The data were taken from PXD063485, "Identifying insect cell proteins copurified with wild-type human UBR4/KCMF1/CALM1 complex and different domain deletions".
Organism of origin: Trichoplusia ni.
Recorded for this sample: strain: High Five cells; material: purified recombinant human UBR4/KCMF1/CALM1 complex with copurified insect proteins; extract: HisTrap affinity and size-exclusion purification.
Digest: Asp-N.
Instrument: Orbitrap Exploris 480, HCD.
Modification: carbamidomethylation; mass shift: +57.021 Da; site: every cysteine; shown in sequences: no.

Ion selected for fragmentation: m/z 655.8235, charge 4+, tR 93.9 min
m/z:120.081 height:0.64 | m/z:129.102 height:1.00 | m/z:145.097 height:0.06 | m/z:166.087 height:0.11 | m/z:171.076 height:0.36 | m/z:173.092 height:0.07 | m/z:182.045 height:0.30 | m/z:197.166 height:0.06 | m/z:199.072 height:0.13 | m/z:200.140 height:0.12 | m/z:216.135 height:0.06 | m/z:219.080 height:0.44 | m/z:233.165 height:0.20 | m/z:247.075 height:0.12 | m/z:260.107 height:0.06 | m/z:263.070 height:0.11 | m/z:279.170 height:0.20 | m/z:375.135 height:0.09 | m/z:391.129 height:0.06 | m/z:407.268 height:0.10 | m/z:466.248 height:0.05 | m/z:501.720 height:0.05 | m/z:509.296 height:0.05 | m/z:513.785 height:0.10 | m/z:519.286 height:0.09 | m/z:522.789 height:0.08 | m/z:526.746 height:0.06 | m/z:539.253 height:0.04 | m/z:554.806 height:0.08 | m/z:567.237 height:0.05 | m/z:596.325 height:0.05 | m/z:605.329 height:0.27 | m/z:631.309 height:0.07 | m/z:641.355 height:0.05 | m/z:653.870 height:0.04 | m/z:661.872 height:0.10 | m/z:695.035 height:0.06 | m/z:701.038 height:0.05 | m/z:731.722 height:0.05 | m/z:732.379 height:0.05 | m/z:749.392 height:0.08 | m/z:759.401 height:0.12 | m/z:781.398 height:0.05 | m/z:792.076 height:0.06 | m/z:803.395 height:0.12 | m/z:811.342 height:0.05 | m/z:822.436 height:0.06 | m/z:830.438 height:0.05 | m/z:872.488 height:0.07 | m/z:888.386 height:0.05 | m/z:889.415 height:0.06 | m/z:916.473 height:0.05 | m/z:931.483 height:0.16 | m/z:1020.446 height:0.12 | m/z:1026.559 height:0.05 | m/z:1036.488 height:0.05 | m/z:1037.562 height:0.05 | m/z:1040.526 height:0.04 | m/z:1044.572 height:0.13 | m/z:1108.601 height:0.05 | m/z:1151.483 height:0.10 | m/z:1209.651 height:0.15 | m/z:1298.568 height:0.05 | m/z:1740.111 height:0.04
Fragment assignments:
120.08 imm F
166.09 y1
199.07 b2-64
263.07 b2
279.17 y2
391.13 b3
407.27 y3
501.72 b9-18(2+)
519.29 y9(2+)
554.81 y10(2+)
567.24 b10-18(2+)
596.33 y11-18(2+)
605.33 y11(2+)
661.87 y12(2+)
822.44 y7
1020.45 b9
1037.56 y9
1108.60 y10
1151.48 b10
1209.65 y11
1298.57 b11
Candidates:
1. DM(ox)QLSRDGTMFITASKDQTAKLF	favoured
2. DMQLSRDGTM(ox)FITASKDQTAKLF	outside chance
The doubt is over which residue is modified.
From protein: Eukaryotic translation initiation factor 3 subunit I (LOC113494477, A0A7E5VK21) | Residues: 194-216